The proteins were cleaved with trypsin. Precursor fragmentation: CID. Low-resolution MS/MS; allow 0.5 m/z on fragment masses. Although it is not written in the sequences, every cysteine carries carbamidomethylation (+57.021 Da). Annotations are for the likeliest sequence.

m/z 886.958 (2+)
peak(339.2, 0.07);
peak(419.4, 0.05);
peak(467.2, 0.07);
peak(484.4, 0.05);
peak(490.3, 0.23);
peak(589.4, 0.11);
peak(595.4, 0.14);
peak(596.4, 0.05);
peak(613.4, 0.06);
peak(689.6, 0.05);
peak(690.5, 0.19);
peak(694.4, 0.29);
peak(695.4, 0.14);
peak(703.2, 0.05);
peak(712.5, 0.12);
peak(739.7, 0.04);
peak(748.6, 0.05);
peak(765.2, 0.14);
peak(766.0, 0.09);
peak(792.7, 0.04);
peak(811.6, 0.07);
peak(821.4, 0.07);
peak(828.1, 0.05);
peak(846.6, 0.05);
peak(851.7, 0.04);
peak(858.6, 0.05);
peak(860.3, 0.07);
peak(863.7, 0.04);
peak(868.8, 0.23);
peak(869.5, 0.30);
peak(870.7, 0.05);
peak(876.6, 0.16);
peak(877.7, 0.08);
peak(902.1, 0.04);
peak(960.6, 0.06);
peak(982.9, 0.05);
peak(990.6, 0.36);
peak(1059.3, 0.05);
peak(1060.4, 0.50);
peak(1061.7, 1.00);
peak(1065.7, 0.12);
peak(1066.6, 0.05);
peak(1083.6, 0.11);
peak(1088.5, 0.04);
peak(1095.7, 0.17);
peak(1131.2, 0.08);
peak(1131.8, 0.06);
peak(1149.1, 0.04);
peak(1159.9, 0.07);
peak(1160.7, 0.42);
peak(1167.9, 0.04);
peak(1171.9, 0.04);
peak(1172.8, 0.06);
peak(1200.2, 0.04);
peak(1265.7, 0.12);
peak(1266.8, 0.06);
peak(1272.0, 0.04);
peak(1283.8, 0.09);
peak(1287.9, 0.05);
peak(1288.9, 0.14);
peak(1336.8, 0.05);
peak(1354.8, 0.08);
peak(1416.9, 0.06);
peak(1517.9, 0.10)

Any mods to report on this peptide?
Modified: yes (a heavy SILAC label on K15).

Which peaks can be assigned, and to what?
419.4 → y3+
490.3 → y4+
589.4 → y5+
690.5 → y6+
876.6 → y7+
990.6 → y8+
1061.7 → y9+
1160.7 → y10+
1288.9 → y11+
1416.9 → y12+
613.4 → b5+
712.5 → b6+
1083.6 → b9+
1283.8 → b11+
1354.8 → b12+
1517.9 → b13+
858.6 → y7-H2O+
339.2 → b3-H2O+
595.4 → b5-H2O+
694.4 → b6-H2O+
1065.7 → b9-H2O+
1265.7 → b11-H2O+
1336.8 → b12-H2O+
869.5 → a8+
877.7 → y7+ isotope

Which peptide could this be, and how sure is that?
ELNQQVANWTVAYTK[+8.0142] (confident, 99%)

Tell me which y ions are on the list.
y3, y4, y5, y6, y7, y8, y9, y10, y11 and y12.

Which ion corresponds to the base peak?
The peak at m/z 1061.7 is y9+: the last 9 residues (ANWTVAYTK), charge 1+.

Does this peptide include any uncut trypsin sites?
No site was missed.

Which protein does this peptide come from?
Ferritin/DPS domain-containing protein (NWMN_2043, A0A0H3KI14), residues 10 to 24.